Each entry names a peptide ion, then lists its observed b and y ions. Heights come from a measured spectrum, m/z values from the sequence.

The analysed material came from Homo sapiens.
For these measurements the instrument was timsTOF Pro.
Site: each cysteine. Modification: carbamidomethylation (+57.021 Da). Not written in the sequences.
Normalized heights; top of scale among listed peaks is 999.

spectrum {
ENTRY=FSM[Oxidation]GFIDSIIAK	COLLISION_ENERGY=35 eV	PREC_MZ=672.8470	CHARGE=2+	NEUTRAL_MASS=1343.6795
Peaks
218.150	177 <y2>;
331.234	651 <y3>;
382.143	204 <b3>;
439.165	473 <b4>;
444.318	66 <y4>;
531.350	513 <y5>;
586.233	79 <b5>;
646.377	776 <y6>;
699.317	368 <b6>;
759.461	999 <y7>;
906.529	158 <y8>;
963.551	72 <y9>;
1110.586	276 <y10>
}

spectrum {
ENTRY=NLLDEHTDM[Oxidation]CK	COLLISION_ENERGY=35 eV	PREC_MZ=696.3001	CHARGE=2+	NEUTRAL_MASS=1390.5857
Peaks
228.134	823 <b2>;
307.143	588 <y2>;
341.218	602 <b3>;
454.179	999 <y3>;
456.245	514 <b4>;
569.206	404 <y4>;
585.288	330 <b5>;
670.253	558 <y5>;
722.347	404 <b6>;
807.312	309 <y6>;
823.394	397 <b7>;
936.355	309 <y7>;
938.421	242 <b8>;
1051.382	367 <y8>;
1085.457	316 <b9>;
1164.466	198 <y9>;
1277.550	191 <y10>
}

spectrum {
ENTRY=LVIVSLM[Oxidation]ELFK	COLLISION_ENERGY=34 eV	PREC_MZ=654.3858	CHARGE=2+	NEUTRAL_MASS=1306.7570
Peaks
536.308	479 <y4>;
683.343	770 <y5>;
796.427	500 <y6>;
883.459	728 <y7>;
982.528	999 <y8>
}